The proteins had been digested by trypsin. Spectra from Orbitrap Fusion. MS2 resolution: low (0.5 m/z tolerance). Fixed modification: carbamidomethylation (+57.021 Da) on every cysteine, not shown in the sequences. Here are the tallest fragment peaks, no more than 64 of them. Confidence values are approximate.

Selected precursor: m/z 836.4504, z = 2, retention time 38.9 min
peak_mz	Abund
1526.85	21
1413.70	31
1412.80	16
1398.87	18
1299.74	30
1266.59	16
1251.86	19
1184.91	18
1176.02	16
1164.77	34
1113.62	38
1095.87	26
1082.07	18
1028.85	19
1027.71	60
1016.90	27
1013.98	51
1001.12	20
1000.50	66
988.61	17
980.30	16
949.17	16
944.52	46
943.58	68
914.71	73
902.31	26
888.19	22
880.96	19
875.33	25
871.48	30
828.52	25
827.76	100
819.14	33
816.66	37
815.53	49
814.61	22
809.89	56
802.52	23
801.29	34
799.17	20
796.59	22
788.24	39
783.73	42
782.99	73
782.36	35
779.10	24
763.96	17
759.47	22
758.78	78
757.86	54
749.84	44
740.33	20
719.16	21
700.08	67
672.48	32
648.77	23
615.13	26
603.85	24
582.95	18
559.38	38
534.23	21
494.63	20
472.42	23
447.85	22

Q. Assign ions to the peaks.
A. 559.38 = y5, 582.95 = y10^2, 672.48 = y6, 700.08 = y12^2, 740.33 = b7-18, 799.17 = y14-18^2, 827.76 = p-18^2, 871.48 = b8, 914.71 = y8, 1000.50 = b9, 1027.71 = y9, 1028.85 = y9 13C, 1113.62 = b10, 1164.77 = y10, 1251.86 = y11, 1299.74 = b12, 1398.87 = y12, 1412.80 = b13

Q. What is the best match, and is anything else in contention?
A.
  GTDFSHILEIADLLK - 99%

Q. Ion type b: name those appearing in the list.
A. b8, b9, b10, b12 and b13.

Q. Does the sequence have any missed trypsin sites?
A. Count: 0.